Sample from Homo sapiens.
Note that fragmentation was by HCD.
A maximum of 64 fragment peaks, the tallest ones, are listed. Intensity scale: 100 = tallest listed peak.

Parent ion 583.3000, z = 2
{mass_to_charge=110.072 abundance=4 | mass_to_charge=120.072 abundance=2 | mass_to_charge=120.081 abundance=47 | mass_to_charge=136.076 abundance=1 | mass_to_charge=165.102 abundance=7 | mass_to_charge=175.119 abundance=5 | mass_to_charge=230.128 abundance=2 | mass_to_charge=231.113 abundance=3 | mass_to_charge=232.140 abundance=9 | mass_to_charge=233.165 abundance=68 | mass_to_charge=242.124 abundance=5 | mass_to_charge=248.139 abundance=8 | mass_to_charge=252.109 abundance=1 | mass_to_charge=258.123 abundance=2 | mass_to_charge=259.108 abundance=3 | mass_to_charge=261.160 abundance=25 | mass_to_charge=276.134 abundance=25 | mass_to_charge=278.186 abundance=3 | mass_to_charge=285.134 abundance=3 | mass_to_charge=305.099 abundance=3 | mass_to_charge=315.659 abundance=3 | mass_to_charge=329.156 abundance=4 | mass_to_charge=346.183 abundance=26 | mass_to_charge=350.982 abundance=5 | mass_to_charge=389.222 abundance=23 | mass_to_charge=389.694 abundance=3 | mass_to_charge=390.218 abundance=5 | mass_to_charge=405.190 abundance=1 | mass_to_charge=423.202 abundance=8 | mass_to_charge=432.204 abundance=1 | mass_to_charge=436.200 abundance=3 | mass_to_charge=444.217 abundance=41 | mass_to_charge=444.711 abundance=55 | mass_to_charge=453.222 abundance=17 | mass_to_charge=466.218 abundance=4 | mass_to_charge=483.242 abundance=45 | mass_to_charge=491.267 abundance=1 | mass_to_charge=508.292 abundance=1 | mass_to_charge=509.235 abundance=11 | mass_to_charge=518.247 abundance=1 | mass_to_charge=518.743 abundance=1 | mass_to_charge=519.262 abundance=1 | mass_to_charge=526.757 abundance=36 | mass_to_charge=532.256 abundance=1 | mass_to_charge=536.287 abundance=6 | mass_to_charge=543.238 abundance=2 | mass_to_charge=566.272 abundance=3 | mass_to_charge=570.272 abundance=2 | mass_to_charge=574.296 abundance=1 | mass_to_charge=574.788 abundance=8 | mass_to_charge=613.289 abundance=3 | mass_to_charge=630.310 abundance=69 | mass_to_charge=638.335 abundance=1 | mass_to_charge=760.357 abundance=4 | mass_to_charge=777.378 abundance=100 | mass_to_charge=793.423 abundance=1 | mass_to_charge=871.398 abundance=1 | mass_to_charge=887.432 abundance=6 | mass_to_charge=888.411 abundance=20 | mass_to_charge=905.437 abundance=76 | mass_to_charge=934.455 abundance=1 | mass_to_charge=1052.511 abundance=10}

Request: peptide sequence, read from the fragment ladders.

The precursor at m/z 583.3000 with charge 2+ has a neutral mass of 1164.585 Da.

Series: y; read from: C-terminus; start: water plus a proton (19.018):
y1 175.119: +156.101 = R
y2 232.140: +57.021 = G
y3 346.183: +114.043 = N
y4 483.242: +137.059 = H
y5 630.310: +147.068 = F
y6 777.378: +147.068 = F
y7 905.437: +128.059 = Q
y8 1052.511: +147.074 = F
Mass difference, last y ion to MH+: 113.08 = L/I

b fragments, read from the N-terminus, starting with one proton (1.007):
b2 261.160: +260.153 = a gap that may be F + L/I (this step gives no order)
b3 389.222: +128.062 = Q
b4 536.287: +147.065 = F
b ion 934.455: +398.168 = residues not identified by this step
From the final b ion to the full peptide (MH+, water subtracted): 213.13 = a gap that may be G + R, or N + V (this step gives no order)

The peptide matched here is LFQFFHNGR; its mass is calculated as 1164.583 Da. The steps do not tell L from I, so the letters chosen there are not shown by the ladders.

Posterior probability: 0.99
Peak labels: 110.072 immonium H; 120.081 immonium F; 175.119 y(1); 232.140 y(2); 233.165 a(2); 242.124 y(4) 2+; 248.139 internal-FQ-CO; 252.109 internal-HN; 261.160 b(2); 276.134 internal-FQ; 285.134 internal-FH; 315.659 y(5) 2+; 329.156 y(3)-NH3; 346.183 y(3); 389.222 b(3); 423.202 internal-FQF; 432.204 internal-FFH; 444.711 y(7)-NH3 2+; 453.222 y(7) 2+; 466.218 y(4)-NH3; 483.242 y(4); 508.292 a(4); 518.247 y(8)-NH3 2+; 519.262 b(4)-NH3; 526.757 y(8) 2+; 536.287 b(4); 570.272 internal-FQFF; 574.296 precursor-H2O 2+; 574.788 precursor-NH3 2+; 613.289 y(5)-NH3; 630.310 y(5); 760.357 y(6)-NH3; 777.378 y(6); 888.411 y(7)-NH3; 905.437 y(7); 934.455 b(7); 1052.511 y(8)